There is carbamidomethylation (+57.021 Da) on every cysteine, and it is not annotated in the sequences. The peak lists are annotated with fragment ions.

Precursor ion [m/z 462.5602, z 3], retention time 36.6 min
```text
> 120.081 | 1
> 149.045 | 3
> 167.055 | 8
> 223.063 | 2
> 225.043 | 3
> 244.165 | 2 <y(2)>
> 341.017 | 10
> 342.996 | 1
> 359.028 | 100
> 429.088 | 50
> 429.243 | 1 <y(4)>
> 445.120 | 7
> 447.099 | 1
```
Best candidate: TCHLMSNINAPK
Est. probability: 60%
Other possibilities: anything else (prob. 40%)

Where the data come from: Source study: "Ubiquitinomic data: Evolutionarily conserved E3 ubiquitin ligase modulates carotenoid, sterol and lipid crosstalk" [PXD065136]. Sample origin: Phaffia rhodozyma. Sample details: strain: CBS 6938; material: cells; time: 12 h culture; extract: K-ε-GG ubiquitin remnant peptide enrichment. The digestion used trypsin. The measurements used Q Exactive HF-X as the mass spectrometer and HCD for fragmentation.